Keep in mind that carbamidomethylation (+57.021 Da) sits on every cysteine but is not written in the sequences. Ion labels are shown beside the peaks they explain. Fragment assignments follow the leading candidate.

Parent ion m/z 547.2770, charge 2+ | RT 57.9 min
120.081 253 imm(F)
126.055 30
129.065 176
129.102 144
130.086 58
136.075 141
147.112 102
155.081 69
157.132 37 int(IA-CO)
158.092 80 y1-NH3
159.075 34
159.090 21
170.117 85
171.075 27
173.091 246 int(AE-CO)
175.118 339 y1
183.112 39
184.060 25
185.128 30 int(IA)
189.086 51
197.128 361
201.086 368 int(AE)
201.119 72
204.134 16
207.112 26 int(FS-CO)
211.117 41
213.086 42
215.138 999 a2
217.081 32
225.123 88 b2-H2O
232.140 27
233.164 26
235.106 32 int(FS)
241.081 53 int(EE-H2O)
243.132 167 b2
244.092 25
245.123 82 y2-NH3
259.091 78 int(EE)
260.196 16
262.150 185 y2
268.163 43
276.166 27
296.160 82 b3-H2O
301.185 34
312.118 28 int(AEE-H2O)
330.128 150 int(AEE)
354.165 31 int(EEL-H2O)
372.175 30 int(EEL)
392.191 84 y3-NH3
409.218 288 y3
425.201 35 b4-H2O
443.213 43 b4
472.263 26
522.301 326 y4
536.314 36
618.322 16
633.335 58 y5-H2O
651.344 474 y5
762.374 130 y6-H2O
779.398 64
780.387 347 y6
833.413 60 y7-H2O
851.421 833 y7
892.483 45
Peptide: EIAEELFSR (99%)
Modifications: none
Chemical formula: C48H76N12O17
Matched intensity: 76%
Backbone bonds with an ion: 7 of 8
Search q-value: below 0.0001
Source protein: AMP deaminase 2 (Ampd2, Q9DBT5)
Order not shown by the fragments: E1-I2

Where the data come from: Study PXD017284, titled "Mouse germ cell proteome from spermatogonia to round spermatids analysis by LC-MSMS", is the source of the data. Origin (species): Mus musculus. Proteolysis: trypsin. Acquisition details: instrument Q Exactive HF, fragmentation HCD.